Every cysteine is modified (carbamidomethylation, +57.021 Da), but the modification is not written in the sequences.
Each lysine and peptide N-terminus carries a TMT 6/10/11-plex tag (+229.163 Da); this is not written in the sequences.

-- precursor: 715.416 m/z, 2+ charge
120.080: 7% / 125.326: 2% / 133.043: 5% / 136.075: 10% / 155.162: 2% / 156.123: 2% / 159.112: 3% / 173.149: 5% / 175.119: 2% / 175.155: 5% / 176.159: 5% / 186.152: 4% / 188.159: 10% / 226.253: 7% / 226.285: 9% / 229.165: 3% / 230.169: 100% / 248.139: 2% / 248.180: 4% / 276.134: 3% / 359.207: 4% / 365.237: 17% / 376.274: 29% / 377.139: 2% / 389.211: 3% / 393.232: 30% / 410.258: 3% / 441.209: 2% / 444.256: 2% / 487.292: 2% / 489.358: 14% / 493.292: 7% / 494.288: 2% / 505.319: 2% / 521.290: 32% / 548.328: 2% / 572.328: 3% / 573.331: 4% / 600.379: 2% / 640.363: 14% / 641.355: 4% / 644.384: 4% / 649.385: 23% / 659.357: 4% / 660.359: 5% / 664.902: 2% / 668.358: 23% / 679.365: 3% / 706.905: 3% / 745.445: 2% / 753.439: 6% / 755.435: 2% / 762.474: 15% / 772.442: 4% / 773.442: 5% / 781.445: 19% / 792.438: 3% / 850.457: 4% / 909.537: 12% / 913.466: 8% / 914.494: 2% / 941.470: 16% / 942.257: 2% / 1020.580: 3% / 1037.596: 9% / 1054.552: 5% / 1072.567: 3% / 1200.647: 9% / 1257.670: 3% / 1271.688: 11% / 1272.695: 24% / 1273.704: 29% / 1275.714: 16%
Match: YQFLCLK (99%)
Modifications: only the fixed ones | Molecular formula: C62[13C]8H110N12[15N]2O15S | Share of listed intensity explained: 62% | Backbone bonds with an ion: 6 of 6 | Protein's organism: Homo sapiens | Neutral mass: 1428.817 Da | Order not fixed by the main ion series: none
Peak labels:
ion	m/z
cleaved tag	230.169
b2	521.290
b1	393.232
y1	376.274
b3	668.358
y3	649.385
b4	781.445
a1	365.237
b5	941.470
y4	762.474
y2	489.358
a3	640.363
y5	909.537
immonium Y	136.075
y6	1037.596
a2	493.292
immonium F	120.080
b6	1054.552
immonium C(cam)	133.043
precursor-NH3++	706.905
int(QF)	276.134
y6-NH3	1020.580
int(QF-CO)	248.139
y4-NH3	745.445

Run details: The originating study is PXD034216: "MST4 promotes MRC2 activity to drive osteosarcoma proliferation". Sample: Homo sapiens. Sample conditions: strain: SaOS-2; material: osteosarcoma cells; tmt mix: MST4 overexpression and empty vector control, three replicates each. Digestion was done with trypsin. How were the spectra acquired? On Orbitrap Fusion, using HCD.